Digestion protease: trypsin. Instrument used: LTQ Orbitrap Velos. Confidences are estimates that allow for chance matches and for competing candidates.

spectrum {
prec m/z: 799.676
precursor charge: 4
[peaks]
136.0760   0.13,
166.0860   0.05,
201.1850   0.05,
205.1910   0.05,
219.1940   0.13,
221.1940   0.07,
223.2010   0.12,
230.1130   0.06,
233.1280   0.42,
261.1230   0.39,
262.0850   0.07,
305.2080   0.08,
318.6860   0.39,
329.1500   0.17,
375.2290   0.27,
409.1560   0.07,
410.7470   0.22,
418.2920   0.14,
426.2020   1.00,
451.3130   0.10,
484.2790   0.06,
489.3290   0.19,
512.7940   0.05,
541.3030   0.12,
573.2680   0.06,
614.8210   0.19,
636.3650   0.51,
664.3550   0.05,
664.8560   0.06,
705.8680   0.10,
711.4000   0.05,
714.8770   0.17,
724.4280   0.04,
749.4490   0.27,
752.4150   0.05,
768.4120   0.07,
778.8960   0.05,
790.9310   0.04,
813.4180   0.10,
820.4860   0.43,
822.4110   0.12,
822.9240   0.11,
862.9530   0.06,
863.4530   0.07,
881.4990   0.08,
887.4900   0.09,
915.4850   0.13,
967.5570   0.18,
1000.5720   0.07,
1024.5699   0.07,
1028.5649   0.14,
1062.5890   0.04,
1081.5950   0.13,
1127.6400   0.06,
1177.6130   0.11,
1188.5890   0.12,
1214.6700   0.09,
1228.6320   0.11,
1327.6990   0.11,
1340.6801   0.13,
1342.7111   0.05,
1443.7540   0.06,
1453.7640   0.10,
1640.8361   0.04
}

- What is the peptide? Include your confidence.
  1. (itraq8)-LAM(ox)LAFGGM(ox)VTQSVLYDK(itraq8)GFPYF, probability 99%

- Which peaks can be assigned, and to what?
  * 136.08 = Imm-Y
* 166.09 = y1
* 230.11 = int TQ
* 261.12 = int M(ox)L
* 262.09 = int GGM(ox)
* 329.15 = y2
* 418.29 = b1
* 426.20 = y3
* 489.33 = b2
* 573.27 = y4
* 636.37 = b3
* 749.45 = b4
* 768.41 = y10-NH3++
* 820.49 = b5
* 967.56 = b6
* 1024.57 = b7
* 1062.59 = y6
* 1081.60 = b8
* 1177.61 = y7
* 1188.59 = y18++
* 1228.63 = b9
* 1327.70 = b10
* 1340.68 = y8
* 1453.76 = y9

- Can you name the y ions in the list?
  y1, y2, y3, y4, y6, y7, y8, y9 and y18.